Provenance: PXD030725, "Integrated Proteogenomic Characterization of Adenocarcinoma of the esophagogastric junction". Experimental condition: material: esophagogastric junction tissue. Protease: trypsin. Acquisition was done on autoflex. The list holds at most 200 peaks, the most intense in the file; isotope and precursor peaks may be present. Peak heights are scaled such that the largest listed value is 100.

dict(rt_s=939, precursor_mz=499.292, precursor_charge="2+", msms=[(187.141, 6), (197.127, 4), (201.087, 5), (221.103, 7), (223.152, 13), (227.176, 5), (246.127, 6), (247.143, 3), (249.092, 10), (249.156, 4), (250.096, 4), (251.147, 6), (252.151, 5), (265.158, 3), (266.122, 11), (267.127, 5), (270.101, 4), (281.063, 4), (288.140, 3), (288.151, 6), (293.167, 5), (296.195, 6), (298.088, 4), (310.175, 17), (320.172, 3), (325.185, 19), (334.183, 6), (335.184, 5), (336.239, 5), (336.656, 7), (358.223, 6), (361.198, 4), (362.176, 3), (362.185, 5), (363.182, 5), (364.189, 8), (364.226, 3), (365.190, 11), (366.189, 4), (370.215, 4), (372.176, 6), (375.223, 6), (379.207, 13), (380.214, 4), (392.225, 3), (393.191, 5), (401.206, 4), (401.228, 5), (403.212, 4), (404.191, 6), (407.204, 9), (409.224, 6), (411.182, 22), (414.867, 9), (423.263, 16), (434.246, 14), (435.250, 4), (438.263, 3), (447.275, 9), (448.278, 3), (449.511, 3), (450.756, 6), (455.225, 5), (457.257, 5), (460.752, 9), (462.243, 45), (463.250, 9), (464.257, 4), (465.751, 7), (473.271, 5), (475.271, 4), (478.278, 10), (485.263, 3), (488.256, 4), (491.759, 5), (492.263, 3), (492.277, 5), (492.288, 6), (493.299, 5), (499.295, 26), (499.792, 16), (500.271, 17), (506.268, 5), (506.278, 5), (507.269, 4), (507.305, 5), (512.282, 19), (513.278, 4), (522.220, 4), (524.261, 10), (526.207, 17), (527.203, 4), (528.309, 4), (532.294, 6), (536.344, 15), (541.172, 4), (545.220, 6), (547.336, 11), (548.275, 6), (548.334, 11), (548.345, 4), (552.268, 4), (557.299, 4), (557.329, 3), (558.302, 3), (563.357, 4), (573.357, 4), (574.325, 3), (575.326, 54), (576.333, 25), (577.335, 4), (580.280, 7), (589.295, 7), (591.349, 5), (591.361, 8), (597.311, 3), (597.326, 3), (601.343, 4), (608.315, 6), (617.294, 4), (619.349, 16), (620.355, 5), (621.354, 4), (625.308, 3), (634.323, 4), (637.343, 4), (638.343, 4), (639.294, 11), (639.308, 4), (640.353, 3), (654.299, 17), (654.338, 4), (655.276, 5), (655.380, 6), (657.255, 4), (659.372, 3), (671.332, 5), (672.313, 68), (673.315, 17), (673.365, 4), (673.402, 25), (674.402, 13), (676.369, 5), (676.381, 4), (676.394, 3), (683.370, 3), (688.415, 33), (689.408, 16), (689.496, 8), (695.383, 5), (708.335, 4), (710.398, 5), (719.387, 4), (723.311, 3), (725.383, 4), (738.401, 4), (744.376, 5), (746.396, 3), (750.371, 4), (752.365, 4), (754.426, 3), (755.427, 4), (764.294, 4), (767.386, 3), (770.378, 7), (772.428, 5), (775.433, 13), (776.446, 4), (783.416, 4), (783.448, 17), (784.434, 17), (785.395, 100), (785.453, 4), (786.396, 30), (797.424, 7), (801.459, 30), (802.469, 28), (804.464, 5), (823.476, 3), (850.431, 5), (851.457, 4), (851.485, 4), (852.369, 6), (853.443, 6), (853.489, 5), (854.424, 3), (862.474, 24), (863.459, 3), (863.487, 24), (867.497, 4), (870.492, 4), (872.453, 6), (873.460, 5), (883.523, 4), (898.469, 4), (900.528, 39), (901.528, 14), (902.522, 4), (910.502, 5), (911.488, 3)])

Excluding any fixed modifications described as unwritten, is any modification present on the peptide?
No.

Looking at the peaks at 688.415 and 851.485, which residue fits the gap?
With a residue mass of 163.063, tyrosine (Y) matches the gap of 163.070.

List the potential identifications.
1. PVQHLIYK, almost certain

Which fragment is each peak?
[(197.127, "b2"), (310.175, "y2"), (325.185, "b3"), (365.190, "int(VQH)"), (379.207, "int(QHL)"), (380.214, "int(QHL) isotope"), (401.228, "y6 2+"), (423.263, "y3"), (434.246, "a4"), (435.250, "a4 isotope"), (462.243, "b4"), (463.250, "b4 isotope"), (464.257, "b4 2nd isotope"), (478.278, "int(VQHL)"), (492.288, "int(QHLI)"), (499.295, "prec 2+"), (499.792, "prec 2+ isotope"), (536.344, "y4"), (547.336, "a5"), (575.326, "b5"), (576.333, "b5 isotope"), (577.335, "b5 2nd isotope"), (673.402, "y5"), (674.402, "y5 isotope"), (688.415, "b6"), (784.434, "y6-NH3"), (801.459, "y6"), (802.469, "y6 isotope"), (823.476, "a7"), (851.485, "b7"), (900.528, "y7"), (901.528, "y7 isotope")]

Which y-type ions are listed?
y2, y3, y4, y5, y6 and y7.

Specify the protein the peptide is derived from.
Fibroleukin (FGL2, Q14314), residues 204 to 211.

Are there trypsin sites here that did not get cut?
Zero.

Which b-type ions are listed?
b2, b3, b4, b5, b6 and b7.